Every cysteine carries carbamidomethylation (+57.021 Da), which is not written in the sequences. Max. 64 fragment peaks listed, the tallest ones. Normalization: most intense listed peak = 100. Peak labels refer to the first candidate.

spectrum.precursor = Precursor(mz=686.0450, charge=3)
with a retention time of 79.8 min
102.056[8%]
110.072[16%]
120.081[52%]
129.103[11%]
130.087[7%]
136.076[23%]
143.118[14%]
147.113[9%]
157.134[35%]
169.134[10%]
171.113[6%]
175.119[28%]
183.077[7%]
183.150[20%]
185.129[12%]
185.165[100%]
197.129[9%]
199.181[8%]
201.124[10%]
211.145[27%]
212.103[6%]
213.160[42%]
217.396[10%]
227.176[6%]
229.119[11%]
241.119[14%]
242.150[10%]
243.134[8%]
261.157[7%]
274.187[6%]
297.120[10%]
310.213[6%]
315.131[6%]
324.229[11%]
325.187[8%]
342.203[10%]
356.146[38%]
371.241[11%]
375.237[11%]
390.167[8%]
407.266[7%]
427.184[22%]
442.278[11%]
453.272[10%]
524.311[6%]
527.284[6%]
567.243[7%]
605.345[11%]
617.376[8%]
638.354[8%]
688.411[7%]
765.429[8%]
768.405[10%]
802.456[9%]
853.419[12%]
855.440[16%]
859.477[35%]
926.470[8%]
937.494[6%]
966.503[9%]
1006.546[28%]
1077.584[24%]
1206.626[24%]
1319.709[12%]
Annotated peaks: 175.119 [y1 +R]; 274.187 [y2 +V]; 375.237 [y3 +T]; 617.376 [y4 +K[GG]]; 688.411 [y5 +A]; 802.456 [y6 +N]; 859.477 [y7 +G]; 1006.546 [y8 +F]; 1077.584 [y9 +A]; 1206.626 [y10 +E]; 1319.709 [y11 +L]; 765.429 [y13 2+ +PL]; 213.160 [b2 +IV]; 342.203 [b3 +E]; 527.284 [b5 +AN]; 185.165 [a2]; 183.150 [int PL-CO]; 199.181 [int LL-CO]; 201.124 [int TV]; 211.145 [int PL]; 212.103 [int NP]; 227.176 [int LL]; 229.119 [int VE]; 243.134 [int LE]; 297.120 [int EAN-H2O]; 315.131 [int EAN]; 324.229 [int PLL]; 325.187 [int NPL]; 453.272 [int PLLE]; 524.311 [int PLLEA]; 102.056 [Imm-E]; 120.081 [Imm-F]
Best candidate: IVEANPLLEAFGNAK[GG]TVR (confidence 99%)
Modifications: a diglycine remnant of ubiquitin on K15
Monoisotopic mass: 2055.1113 Da
Share of listed intensity explained: 59%
Bond coverage: 14 of 17
From protein: Unconventional myosin-VI (MYO6, Q9UM54)
Protein positions: 182-199
Observed mass: 2055.113 Da
Order taken from the database: I1-V2, A4-N5, P6-L7

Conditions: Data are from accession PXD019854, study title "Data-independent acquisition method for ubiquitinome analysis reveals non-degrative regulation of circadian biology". Sample species: Homo sapiens. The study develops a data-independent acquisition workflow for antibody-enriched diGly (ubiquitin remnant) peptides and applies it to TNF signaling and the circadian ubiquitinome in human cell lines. Recorded for this sample: strain: U2OS; material: cells; treatment: MG132 (proteasome inhibitor); dose: 10 µM; time: 4 h; medium: DMEM with 10% fetal bovine serum; extract: diGly (K-ε-GG) antibody enrichment; fraction: pool P1. Protein digestion was performed with trypsin. Data were collected with HCD fragmentation on Q Exactive.